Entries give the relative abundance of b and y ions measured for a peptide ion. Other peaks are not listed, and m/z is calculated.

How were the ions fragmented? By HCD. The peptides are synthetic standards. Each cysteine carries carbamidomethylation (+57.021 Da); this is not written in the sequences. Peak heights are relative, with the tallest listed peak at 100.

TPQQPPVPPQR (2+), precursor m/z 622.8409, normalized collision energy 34
    175.119;15 [y1]
    199.108;5 [b2]
    327.166;5 [b3]
    347.206;1 [y6++]
    395.732;15 [y7++]
    400.230;2 [y3]
    455.225;16 [b4]
    497.283;27 [y4]
    552.278;1 [b5]
    572.317;3 [y10++]
    596.352;1 [y5]
    693.404;17 [y6]
    748.399;2 [b7]
    790.457;100 [y7]
    918.516;11 [y8]
    1046.574;9 [y9]
    1143.627;1 [y10]

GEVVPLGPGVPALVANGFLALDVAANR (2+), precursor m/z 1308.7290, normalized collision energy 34
    175.119;13 [y1]
    187.071;29 [b2]
    286.140;47 [b3]
    360.199;4 [y3]
    385.208;6 [b4]
    431.236;8 [y4]
    530.305;47 [y5]
    645.331;9 [y6]
    758.416;6 [y7]
    806.441;10 [b9]
    829.453;9 [y8]
    856.478;4 [y17++]
    905.509;4 [b10]
    942.537;10 [y9]
    1089.605;7 [y10]
    1146.627;12 [y11]
    1260.670;16 [y12]
    1331.707;26 [y13]
    1430.775;17 [y14]
    1543.859;8 [y15]
    1614.896;6 [y16]
    1711.949;100 [y17]
    1965.092;8 [y20]

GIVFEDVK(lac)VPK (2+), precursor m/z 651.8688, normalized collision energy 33
    147.113;28 [y1]
    171.113;75 [b2]
    244.166;100 [y2]
    270.181;39 [b3]
    343.234;26 [y3]
    417.250;3 [b4]
    517.282;3 [y8++]
    543.350;19 [y4]
    642.419;19 [y5]
    661.319;3 [b6]
    757.445;38 [y6]
    760.388;2 [b7]
    886.488;61 [y7]
    960.504;4 [b8]
    1033.556;73 [y8]
    1132.625;17 [y9]

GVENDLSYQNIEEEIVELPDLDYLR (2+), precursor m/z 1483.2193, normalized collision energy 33
    175.119;27 [y1]
    451.266;34 [y3]
    679.377;30 [y5]
    891.457;100 [y7]
    1004.541;39 [y8]
    1133.584;39 [y9]
    1232.652;39 [y10]
    1474.779;13 [y12]
    1603.821;14 [y13]
    1732.864;27 [y14]

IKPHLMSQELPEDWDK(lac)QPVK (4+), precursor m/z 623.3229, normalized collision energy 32
    147.113;100 [y1]
    242.186;27 [b2]
    246.181;13 [y2]
    295.195;1 [b5++]
    336.208;7 [y5++]
    339.239;2 [b3]
    343.234;61 [y3]
    360.715;6 [b6++]
    404.231;5 [b7++]
    468.260;8 [b8++]
    471.293;11 [y4]
    476.298;2 [b4]
    486.761;1 [y7++]
    532.781;42 [b9++]
    544.275;1 [y8++]
    568.952;3 [b14+++]
    589.324;39 [b10++]
    589.382;2 [b5]
    657.322;15 [y10++]
    671.409;38 [y5]
    702.371;1 [b12++]
    720.423;5 [b6]
    750.368;4 [y18+++]
    759.885;5 [b13++]
    778.386;2 [y12++]
    786.436;44 [y6]
    852.924;4 [b14++]
    885.931;2 [y14++]
    910.438;2 [b15++]
    935.513;4 [b8]
    972.515;15 [y7]
    1010.496;3 [b16++]
    1064.556;9 [b9]
    1074.525;3 [b17++]
    1087.542;13 [y8]
    1177.640;33 [b10]
    1216.584;2 [y9]
    1313.637;6 [y10]
    1518.762;2 [b13]
    1819.868;1 [b15]

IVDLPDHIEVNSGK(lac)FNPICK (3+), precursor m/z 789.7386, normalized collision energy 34
    147.113;4 [y1]
    213.160;5 [b2]
    328.187;2 [b3]
    790.409;100 [b7]

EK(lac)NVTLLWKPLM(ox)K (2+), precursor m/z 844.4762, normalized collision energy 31
    147.113;83 [y1]
    294.148;3 [y2]
    330.166;36 [b2]
    407.232;1 [y3]
    444.209;19 [b3]
    466.275;4 [y7++]
    522.817;1 [y8++]
    543.277;7 [b4]
    622.875;15 [y10++]
    641.364;1 [b10++]
    644.325;100 [b5]
    679.897;8 [y11++]
    757.409;10 [b6]
    779.955;10 [y12++]
    818.459;2 [y6]
    931.543;59 [y7]
    1044.627;82 [y8]
    1244.744;21 [y10]
    1281.720;1 [b10]
    1358.786;14 [y11]
    1541.840;6 [b12]
    1558.903;1 [y12]

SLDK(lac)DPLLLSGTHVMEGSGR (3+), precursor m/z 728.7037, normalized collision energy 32
    175.119;100 [y1]
    201.123;61 [b2]
    232.140;23 [y2]
    253.122;7 [y5++]
    316.150;66 [b3]
    319.172;10 [y3]
    368.176;6 [y7++]
    376.194;4 [y4]
    421.219;3 [b7++]
    436.706;4 [y8++]
    505.237;13 [y5]
    516.266;6 [b4]
    534.303;1 [b9++]
    559.256;28 [y11++]
    631.293;14 [b5]
    636.277;27 [y6]
    672.340;29 [y13++]
    725.383;1 [b13++]
    735.345;15 [y7]
    777.409;96 [y15++]
    834.922;12 [y16++]
    840.437;1 [b15++]
    872.404;10 [y8]
    933.469;2 [b17++]
    992.494;16 [y18++]
    1005.496;3 [b19++]
    1117.505;16 [y11]
    1230.590;12 [y12]

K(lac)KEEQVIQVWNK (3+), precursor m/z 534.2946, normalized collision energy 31
    147.113;100 [y1]
    261.156;20 [y2]
    273.655;3 [y4++]
    329.218;9 [b2]
    337.685;5 [y5++]
    358.185;35 [b5++]
    394.227;9 [y6++]
    407.719;6 [b6++]
    447.235;36 [y3]
    458.261;15 [b3]
    464.261;1 [b7++]
    546.303;31 [y4]
    572.311;1 [y9++]
    587.304;19 [b4]
    636.833;2 [y10++]
    674.362;54 [y5]
    715.362;61 [b5]
    727.886;6 [b11++]
    787.446;29 [y6]
    814.430;51 [b6]
    886.515;7 [y7]
    1055.573;2 [b8]
    1154.642;1 [b9]

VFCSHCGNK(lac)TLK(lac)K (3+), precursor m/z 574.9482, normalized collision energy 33
    147.113;63 [y1]
    247.144;32 [b2]
    347.229;100 [y2]
    460.313;40 [y3]
    561.361;23 [y4]
    632.266;30 [b10++]
    875.520;15 [y6]
    932.541;41 [y7]

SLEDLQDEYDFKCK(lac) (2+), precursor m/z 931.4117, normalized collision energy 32
    201.123;100 [b2]
    219.134;2 [y1]
    330.166;20 [b3]
    379.165;2 [y2]
    445.193;56 [b4]
    558.277;12 [b5]
    588.747;1 [y8++]
    686.336;3 [b6]
    709.319;1 [y10++]
    766.832;1 [y11++]
    801.362;3 [b7]
    887.896;1 [y13++]
    930.405;3 [b8]
    932.418;1 [y6]
    1093.468;1 [b9]
    1208.495;1 [b10]
    1355.564;1 [b11]
    1417.630;1 [y10]

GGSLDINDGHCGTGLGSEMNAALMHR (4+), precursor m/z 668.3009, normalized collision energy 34
    115.050;6 [b2]
    175.119;36 [y1]
    202.082;44 [b3]
    222.113;2 [y3++]
    278.655;5 [y4++]
    312.178;32 [y2]
    314.173;5 [y5++]
    315.166;7 [b4]
    349.692;5 [y6++]
    406.713;9 [y7++]
    430.193;10 [b5]
    443.218;59 [y3]
    472.234;11 [y8++]
    536.755;4 [y9++]
    543.277;4 [b6]
    556.302;68 [y4]
    580.271;4 [y10++]
    608.782;7 [y11++]
    627.340;99 [y5]
    642.767;3 [b13++]
    693.834;2 [y13++]
    698.377;71 [y6]
    709.975;4 [y20+++]
    772.869;3 [y15++]
    786.012;6 [y22+++]
    812.420;100 [y7]
    852.884;5 [y16++]
    921.414;2 [y17++]
    943.460;56 [y8]
    949.925;5 [y18++]
    1007.438;4 [y19++]
    1064.459;8 [y20++]
    1072.503;17 [y9]
    1159.535;11 [y10]
    1216.556;29 [y11]
    1284.527;4 [b13]
    1386.662;3 [y13]

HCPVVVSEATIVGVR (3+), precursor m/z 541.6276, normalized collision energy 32
    175.119;100 [y1]
    298.097;67 [b2]
    331.209;20 [y3]
    346.681;6 [b6++]
    395.150;1 [b3]
    430.277;48 [y4]
    494.218;25 [b4]
    543.361;18 [y5]
    565.332;8 [y11++]
    593.286;54 [b5]
    597.303;2 [b11++]
    644.409;54 [y6]
    675.348;17 [b13++]
    692.355;23 [b6]
    715.446;12 [y7]
    779.387;4 [b7]
    844.489;4 [y8]
    908.429;5 [b8]
    931.521;23 [y9]
    979.467;1 [b9]